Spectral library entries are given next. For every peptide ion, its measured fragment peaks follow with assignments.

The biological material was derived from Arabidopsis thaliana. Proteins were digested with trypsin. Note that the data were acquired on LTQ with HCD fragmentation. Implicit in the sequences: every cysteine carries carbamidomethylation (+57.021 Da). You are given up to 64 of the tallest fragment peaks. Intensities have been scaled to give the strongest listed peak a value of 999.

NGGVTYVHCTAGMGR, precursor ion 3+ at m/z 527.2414
- 136.08;999 (immonium Y)
- 445.19;695 (y8^2)
- 110.07;691 (immonium H)
- 129.10;619
- 752.32;585 (y7)
- 172.07;531 (b2)
- 173.13;512 (internal-VT-CO)
- 120.08;501
- 889.37;486 (y8)
- 229.09;435 (b3)
- 626.78;428 (y11^2)
- 237.12;386 (internal-TY-CO)
- 147.11;360
- 791.40;321
- 284.20;313
- 413.24;303
- 227.10;302
- 592.29;284 (y6)
- 185.13;283
- 265.12;262 (internal-TY)
- 229.12;262
- 175.12;259 (y1)
- 201.12;238 (internal-VT)
- 233.16;217
- 576.26;211 (y10^2)
- 420.20;191 (y4)
- 130.09;183
- 494.73;183 (b9^2)
- 491.24;176 (y5)
- 249.09;165
- 144.08;160 (a2)
- 192.10;153
- 811.47;148
- 988.44;147 (b9)
- 244.16;145
- 215.14;138
- 127.05;137
- 116.07;131
- 852.42;129
- 738.33;126
- 359.19;126
- 288.20;125
- 283.14;123
- 406.24;123
- 519.76;122
- 385.24;120
- 300.16;116
- 186.12;111
- 248.11;110
- 212.07;110 (b3-NH3)
- 131.12;109
- 242.15;107
- 247.11;105 (internal-TY-H2O)
- 133.04;102 (immonium C(cam))
- 266.12;102
- 181.10;100
- 733.34;93 (y14^2)
- 294.18;92
- 224.10;92
- 200.14;91
- 232.14;90 (y2)
- 157.13;90
- 101.07;89
- 258.14;88 (internal-GVT)
Chance of being right: 99%